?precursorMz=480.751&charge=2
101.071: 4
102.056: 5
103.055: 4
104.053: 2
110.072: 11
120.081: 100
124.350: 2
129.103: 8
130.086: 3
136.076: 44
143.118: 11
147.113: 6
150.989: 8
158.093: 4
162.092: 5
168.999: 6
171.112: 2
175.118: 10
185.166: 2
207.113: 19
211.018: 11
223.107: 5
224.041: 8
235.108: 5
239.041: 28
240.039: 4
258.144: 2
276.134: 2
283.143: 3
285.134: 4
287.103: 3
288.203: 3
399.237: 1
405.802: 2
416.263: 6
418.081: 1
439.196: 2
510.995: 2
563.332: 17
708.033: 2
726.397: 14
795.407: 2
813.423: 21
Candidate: FSYFQIR, 99%
Molecular formula: C47H65N11O11
Monoisotopic mass: 959.4865 Da
Share of listed intensity explained: 63%
Cleavages seen: 6 of 6
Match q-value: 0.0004
Protein match: Protein YpbB (ypbB, P50728)
Measured neutral mass: 959.487 Da
Explained peaks:
- 120.081: immonium F
- 136.076: immonium Y
- 813.423: y6
- 207.113: a2
- 563.332: y4
- 726.397: y5
- 175.118: y1
- 416.263: y3
- 235.108: b2
- 158.093: y1-NH3
- 101.071: immonium Q
- 288.203: y2
- 795.407: y6-H2O
- 276.134: FQ internal
- 439.196: YFQ internal
- 399.237: y3-NH3

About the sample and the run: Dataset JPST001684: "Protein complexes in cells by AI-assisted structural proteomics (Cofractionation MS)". The sample comes from Bacillus subtilis subsp. subtilis str. 168. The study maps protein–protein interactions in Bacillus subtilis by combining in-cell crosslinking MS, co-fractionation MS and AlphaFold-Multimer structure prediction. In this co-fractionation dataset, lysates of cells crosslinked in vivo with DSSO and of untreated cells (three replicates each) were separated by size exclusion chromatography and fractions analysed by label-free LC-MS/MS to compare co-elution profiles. Sample conditions: strain: 168. Digest: trypsin. Tandem mass spectra were obtained on Q Exactive.